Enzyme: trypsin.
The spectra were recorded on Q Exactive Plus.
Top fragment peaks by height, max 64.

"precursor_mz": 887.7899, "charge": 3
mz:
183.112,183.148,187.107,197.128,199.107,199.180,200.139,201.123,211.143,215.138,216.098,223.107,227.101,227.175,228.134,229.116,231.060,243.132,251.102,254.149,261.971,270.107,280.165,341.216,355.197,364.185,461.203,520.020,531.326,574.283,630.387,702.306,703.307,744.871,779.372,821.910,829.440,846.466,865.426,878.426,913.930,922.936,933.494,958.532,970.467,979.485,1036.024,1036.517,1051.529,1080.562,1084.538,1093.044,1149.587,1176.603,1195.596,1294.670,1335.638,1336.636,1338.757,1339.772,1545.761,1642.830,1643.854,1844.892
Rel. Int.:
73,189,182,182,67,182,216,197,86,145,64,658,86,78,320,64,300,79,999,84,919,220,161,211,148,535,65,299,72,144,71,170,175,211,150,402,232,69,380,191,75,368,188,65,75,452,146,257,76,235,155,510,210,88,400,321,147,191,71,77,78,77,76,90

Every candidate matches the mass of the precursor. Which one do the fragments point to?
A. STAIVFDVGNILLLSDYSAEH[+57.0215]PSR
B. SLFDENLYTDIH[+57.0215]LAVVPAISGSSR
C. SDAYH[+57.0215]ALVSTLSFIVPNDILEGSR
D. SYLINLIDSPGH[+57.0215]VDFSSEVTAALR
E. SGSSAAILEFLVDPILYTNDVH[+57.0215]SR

SYLINLIDSPGH[+57.0215]VDFSSEVTAALR, listed as D.

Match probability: 90%
Identified fragments: int(VT-H2O) 183.112, int(LI-CO) 199.180, int(IN-CO) 200.139, int(VT) 201.123, a2 223.107, int(LI) 227.175, int(IN) 228.134, int(ID) 229.116, b2 251.102, int(LIN) 341.216, b3 364.185, y5 531.326, b5-NH3 574.283, y6 630.387, y13++ 744.871, y15++ 821.910, y8-NH3 829.440, y8 846.466, y16++ 865.426, y17-H2O++ 913.930, y17++ 922.936, y9 933.494, y18-H2O++ 970.467, y18++ 979.485, y19++ 1036.024, y19++ M+1 1036.517, y10 1080.562, y20-NH3++ 1084.538, y20++ 1093.044, y21++ 1149.587, y11 1195.596, y12 1294.670, y14 1545.761, y15 1642.830, y17 1844.892